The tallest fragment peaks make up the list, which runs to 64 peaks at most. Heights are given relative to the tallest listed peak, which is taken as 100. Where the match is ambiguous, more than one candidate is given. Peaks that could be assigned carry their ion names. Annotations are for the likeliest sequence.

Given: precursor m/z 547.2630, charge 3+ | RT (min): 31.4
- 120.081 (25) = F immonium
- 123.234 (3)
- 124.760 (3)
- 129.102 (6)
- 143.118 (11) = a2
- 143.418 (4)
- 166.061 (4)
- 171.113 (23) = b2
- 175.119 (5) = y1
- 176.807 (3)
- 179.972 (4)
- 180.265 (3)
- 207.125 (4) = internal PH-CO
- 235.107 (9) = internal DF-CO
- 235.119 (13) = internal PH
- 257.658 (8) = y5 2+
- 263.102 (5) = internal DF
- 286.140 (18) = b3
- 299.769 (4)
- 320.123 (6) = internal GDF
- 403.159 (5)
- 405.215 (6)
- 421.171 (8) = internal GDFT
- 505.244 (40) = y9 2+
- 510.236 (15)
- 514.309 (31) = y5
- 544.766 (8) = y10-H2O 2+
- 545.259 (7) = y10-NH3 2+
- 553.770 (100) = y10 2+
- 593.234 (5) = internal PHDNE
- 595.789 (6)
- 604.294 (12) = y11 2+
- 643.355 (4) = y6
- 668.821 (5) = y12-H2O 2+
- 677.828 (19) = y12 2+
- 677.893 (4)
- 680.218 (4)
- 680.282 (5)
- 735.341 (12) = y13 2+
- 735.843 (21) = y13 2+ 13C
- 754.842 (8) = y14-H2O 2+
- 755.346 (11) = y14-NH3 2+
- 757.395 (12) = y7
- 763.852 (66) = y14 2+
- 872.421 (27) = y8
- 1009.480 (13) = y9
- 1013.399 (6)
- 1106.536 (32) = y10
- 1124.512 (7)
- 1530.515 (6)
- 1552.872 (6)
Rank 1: LGDFTPHDNEPGKGR [99%]
Formula: C70H106N22O24 | Mass error: -4.8 ppm | Backbone bonds with an ion: 11 of 14 | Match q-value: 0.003 | Measured neutral mass: 1638.767 Da | Order not shown by the fragments: P11-G14

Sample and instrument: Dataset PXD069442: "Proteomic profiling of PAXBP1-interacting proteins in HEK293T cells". Taxonomy: Homo sapiens. Sample details: strain: HEK293T; material: cells; extract: in-gel tryptic digest of gel slices. Digestion: trypsin. The measurements used Orbitrap Fusion as the mass spectrometer and HCD for fragmentation.